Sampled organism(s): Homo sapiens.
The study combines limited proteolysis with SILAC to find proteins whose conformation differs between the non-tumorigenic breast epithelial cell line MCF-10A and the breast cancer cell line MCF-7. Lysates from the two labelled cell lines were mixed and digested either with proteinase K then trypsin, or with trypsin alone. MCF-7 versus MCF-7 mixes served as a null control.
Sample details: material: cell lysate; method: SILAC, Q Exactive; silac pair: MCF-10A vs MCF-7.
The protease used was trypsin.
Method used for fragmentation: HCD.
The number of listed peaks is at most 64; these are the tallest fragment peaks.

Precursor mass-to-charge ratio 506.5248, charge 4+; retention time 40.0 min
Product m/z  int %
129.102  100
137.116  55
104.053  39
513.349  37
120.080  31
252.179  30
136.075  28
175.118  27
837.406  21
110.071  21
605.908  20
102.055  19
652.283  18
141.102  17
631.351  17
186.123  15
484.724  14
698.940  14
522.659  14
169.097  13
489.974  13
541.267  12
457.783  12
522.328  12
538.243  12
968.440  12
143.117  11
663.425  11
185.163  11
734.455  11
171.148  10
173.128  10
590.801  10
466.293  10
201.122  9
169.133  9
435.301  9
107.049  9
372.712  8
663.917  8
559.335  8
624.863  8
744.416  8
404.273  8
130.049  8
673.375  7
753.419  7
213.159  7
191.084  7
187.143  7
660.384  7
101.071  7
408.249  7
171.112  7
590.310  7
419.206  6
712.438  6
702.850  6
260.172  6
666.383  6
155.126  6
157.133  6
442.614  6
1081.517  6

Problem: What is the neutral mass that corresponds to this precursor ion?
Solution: It is 2022.070 Da, since (m/z − 1.00728) × 4 gives that value.

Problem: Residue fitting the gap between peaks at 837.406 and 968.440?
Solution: Difference 131.034, in line with methionine (M) (residue mass 131.040).

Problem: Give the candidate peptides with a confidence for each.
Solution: MSLRGKAVVLMGKNTMMR
Reliability: 99%

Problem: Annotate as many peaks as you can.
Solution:
| m/z | ion |
|---|---|
| 104.05 | Imm-M |
| 175.12 | y1 |
| 191.08 | a2 |
| 372.71 | b7++ |
| 419.21 | y7++ |
| 484.72 | y8++ |
| 538.24 | y4 |
| 541.27 | y9++ |
| 590.80 | y10++ |
| 631.35 | y17+++ |
| 652.28 | y5 |
| 673.38 | b6 |
| 744.42 | b7 |
| 837.41 | y7 |
| 968.44 | y8 |
| 1081.52 | y9 |

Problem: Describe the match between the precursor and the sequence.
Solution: The theoretical m/z is 506.5253, which gives an error of -1.1 ppm.

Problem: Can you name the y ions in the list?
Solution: y1, y4, y5, y7, y8, y9, y10 and y17.

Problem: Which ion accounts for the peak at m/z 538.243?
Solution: The ion at m/z 538.243 is y4, corresponding to the last 4 residues (TMMR), charge 1+.